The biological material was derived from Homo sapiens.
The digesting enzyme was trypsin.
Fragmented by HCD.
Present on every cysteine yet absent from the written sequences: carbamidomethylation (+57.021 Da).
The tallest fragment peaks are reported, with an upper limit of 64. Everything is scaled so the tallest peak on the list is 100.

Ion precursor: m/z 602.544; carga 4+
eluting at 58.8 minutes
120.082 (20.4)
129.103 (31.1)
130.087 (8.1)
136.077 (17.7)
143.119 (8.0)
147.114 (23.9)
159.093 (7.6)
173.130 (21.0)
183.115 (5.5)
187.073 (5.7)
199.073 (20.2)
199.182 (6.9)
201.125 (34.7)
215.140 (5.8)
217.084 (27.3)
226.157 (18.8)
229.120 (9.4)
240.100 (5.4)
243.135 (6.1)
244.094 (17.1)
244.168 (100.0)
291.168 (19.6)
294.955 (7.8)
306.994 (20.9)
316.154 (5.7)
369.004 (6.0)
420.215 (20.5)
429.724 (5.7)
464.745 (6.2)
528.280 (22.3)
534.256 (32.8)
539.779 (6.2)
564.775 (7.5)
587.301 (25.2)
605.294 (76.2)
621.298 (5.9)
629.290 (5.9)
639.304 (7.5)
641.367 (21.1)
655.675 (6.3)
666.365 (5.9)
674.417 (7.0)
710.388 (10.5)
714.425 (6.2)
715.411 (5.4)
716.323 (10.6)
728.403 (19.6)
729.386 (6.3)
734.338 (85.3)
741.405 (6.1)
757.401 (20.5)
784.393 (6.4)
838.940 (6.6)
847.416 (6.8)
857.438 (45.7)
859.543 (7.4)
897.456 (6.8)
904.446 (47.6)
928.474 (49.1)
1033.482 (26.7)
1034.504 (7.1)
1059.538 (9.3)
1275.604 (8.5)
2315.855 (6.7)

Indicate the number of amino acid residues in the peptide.
22 amino acid residues.

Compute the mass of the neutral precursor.
The m/z less the proton mass (1.00728), all multiplied by 4, is 2406.147 Da.

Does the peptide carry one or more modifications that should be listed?
No modification to report.

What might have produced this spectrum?
1) LREELSEAMSEVEGLEANEGSK - 99%

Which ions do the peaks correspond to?
147.114: y1 | 291.168: y3 | 420.215: y4 | 534.256: y5 | 605.294: y6 | 734.338: y7 | 847.416: y8 | 904.446: y9 | 1033.482: y10 | 528.280: b4 | 641.367: b5 | 728.403: b6 | 857.438: b7 | 928.474: b8 | 464.745: b8(2+) | 1059.538: b9 | 1275.604: b11 | 129.103: y1-H2O | 130.087: y1-NH3 | 716.323: y7-H2O | 710.388: b6-H2O | 564.775: b10-H2O(2+) | 629.290: b11-H2O(2+) | 173.130: int LS-CO | 183.115: int LS-H2O | 187.073: int EG | 199.073: int SE-H2O | 201.125: int LS | 215.140: int EL-CO | 217.084: int SE | 229.120: int EV | 243.135: int EL | 244.094: int NE | 316.154: int SEV

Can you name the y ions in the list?
y1, y3, y4, y5, y6, y7, y8, y9 and y10.

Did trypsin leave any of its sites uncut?
The missed-cleavage count is 1, with no cut after R2.

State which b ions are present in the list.
b4, b5, b6, b7, b8, b9 and b11.

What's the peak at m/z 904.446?
m/z 904.446 corresponds to y9, i.e. the last 9 residues (GLEANEGSK), charge 1+.